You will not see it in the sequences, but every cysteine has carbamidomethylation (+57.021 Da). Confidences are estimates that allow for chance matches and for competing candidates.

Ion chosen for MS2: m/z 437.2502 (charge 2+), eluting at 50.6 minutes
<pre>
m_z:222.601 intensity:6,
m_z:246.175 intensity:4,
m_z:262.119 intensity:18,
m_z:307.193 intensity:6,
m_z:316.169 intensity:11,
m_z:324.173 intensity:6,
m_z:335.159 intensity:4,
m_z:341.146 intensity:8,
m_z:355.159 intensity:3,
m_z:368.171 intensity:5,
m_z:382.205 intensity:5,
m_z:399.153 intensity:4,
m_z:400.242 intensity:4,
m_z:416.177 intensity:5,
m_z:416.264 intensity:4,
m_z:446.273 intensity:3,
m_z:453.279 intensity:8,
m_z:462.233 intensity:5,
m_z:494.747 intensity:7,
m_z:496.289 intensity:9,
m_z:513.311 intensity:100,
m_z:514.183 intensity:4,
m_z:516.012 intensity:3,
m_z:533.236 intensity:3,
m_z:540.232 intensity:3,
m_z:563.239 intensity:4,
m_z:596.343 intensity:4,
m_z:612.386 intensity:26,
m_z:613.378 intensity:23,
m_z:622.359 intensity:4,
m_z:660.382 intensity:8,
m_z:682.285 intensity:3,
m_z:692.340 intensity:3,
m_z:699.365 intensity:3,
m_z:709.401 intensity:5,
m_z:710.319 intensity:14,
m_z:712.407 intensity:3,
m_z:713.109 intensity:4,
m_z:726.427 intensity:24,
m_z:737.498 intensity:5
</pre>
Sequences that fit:
1) FNVPQIR 0.99
Modified residues: none
Calculated mass: 872.4868 Da
Error: -1.1 ppm
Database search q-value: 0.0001
Observed mass: 872.486 Da
Peak identities:
513.31,y4
612.39,y5
726.43,y6
262.12,b2
496.29,y4-NH3
709.40,y6-NH3
416.26,y3

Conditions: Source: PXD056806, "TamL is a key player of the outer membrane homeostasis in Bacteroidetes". The biological source of the sample is Flavobacterium johnsoniae. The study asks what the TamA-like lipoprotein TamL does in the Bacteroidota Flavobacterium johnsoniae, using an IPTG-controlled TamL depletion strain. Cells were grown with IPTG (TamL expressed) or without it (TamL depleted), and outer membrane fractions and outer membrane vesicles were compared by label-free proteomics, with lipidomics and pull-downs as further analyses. Sample details: medium: CYE medium. The protease used was trypsin. For these measurements the instrument was timsTOF Pro.